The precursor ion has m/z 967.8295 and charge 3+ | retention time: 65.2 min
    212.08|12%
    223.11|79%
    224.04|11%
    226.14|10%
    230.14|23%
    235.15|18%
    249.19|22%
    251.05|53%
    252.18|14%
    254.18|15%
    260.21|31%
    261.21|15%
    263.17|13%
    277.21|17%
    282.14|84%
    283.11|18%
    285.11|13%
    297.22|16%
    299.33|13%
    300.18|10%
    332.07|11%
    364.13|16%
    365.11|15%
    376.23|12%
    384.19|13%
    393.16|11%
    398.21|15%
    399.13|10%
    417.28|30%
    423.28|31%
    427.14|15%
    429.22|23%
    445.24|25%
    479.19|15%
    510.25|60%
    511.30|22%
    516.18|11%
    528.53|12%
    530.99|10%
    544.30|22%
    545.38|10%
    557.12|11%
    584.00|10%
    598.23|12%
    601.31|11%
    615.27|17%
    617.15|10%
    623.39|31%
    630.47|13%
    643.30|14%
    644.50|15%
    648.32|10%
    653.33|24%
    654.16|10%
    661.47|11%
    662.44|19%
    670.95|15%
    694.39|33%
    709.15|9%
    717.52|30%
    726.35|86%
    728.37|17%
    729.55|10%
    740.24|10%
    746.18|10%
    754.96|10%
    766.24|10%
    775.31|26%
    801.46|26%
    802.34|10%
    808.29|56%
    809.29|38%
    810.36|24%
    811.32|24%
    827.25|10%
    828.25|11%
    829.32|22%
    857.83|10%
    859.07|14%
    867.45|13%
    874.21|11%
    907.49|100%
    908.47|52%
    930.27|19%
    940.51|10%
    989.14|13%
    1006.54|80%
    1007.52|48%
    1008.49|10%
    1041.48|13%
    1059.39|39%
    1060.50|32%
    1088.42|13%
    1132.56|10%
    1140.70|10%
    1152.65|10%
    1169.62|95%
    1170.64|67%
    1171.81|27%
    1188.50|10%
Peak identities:
- a2, 223.11
- b2, 251.05
- y2, 260.21
- b3, 364.13
- y3, 423.28
- b4, 479.19
- y4, 510.25
- y4 isotope, 511.30
- y5, 623.39
- b11++, 662.44
- y6, 694.39
- b12++ or y13++, 726.35
- y7, 808.29
- b7, 829.32
- y8, 907.49
- y8 isotope, 908.47
- y9, 1006.54
- y9 isotope, 1007.52
- b9, 1059.39
- b9 isotope, 1060.50
- y10, 1169.62
- y10 isotope, 1170.64
Best candidate: SYLDVNHTEYTQPALYVVNALSYLK
Match confidence: 99%
Theoretical neutral mass: 2900.4596 Da
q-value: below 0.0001
Order taken from the database: S1-Y2, V5-H7, T8-E9, Y10-T11, Q12-L15, L24-K25

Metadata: Organism of origin: Bacillus subtilis subsp. subtilis NCIB 3610 = ATCC 6051 = DSM 10. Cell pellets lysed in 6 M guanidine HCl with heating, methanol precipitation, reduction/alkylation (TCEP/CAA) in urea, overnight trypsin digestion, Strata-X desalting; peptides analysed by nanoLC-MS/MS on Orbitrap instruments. Conditions of this sample: strain: NCIB 3610; material: pellicle biofilm cells; time: 28 h. Proteins were cut into peptides with trypsin. Note that fragmentation was by HCD. The fragment scans are low resolution (about ±0.5 m/z).